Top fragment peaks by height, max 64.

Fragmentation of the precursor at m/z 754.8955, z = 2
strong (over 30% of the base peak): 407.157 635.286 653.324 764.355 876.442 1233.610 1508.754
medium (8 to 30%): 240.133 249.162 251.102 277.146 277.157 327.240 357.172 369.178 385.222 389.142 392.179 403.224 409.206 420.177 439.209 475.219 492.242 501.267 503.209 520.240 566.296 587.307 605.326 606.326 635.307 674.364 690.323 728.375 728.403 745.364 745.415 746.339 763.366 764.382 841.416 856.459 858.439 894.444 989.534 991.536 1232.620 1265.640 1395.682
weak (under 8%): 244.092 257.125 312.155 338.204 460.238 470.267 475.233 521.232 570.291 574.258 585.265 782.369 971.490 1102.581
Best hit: LYDQLLQS[-18.0106]YQQK
Confidence: 75%
Could also be: anything else 25%
Precursor neutral mass: 1507.776 Da
Peak assignments:
  249.162 a2
  277.157 b2
  357.172 internal DQL
  392.179 b3
  403.224 y3
  492.242 a4
  503.209 b4-17
  520.240 b4
  566.296 y4
  635.307 y5
  728.403 b6-18
  745.364 y6-18
  746.339 y6-17
  763.366 y6
  856.459 b7-18
  858.439 y7-18
  876.442 y7
  989.534 y8
  1232.620 y10
  1395.682 y11

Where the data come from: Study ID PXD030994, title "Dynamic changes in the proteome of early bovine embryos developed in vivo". Sample species: Bos taurus. Experimental condition: strain: Holstein (donor dams); material: pooled embryos; setting: developed in vivo; time: 8-12 cell stage. Digestion: trypsin. The data come from timsTOF Pro.